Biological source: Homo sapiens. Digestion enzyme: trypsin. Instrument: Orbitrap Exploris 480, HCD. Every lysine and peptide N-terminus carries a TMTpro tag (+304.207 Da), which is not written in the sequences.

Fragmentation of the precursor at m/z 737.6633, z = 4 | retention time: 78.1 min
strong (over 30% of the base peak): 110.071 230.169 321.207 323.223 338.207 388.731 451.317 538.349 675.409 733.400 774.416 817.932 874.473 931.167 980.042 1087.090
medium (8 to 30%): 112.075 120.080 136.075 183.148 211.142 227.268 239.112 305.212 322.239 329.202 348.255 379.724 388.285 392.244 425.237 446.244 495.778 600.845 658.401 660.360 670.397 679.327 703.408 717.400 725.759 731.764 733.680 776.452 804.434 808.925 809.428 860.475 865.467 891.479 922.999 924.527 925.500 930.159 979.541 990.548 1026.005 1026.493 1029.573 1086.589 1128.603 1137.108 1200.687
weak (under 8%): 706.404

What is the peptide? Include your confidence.
* SSLNLRETNLDSLPLVDTHSK (99%)

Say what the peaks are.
{"Imm-H": 110.071, "LP-CO internal": 183.148, "LP internal": 211.142, "TH internal": 239.112, "intact tag": 305.212, "y3-H2O++": 329.202, "y3++": 338.207, "y4-H2O++": 379.724, "y4++": 388.731, "b1": 392.244, "PLVD internal": 425.237, "y5++": 446.244, "y1": 451.317, "y6++": 495.778, "y2": 538.349, "y8++": 600.845, "b9++": 660.360, "y3": 675.409, "b4": 706.404, "prec-NH3++++": 733.400, "b11++": 774.416, "y4": 776.452, "b12-H2O++": 808.925, "b12-H2O++ iso1": 809.428, "b12++": 817.932, "b13-H2O++": 865.467, "b13++": 874.473, "y5": 891.479, "b14++": 922.999, "b15++": 979.541, "b15++ iso1": 980.042, "y6": 990.548, "b17++": 1086.589, "b18-NH3++": 1128.603, "b18++": 1137.108, "y8": 1200.687}

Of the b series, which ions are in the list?
b1, b4, b9, b11, b12, b13, b14, b15, b17 and b18.

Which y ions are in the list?
y1, y2, y3, y4, y5, y6 and y8.

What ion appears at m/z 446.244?
m/z 446.244 is labelled y5++, which refers to the last 5 residues (DTHSK), charge 2+.

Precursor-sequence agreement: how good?
Using the theoretical m/z of 737.6641, one obtains an error of -1.0 ppm.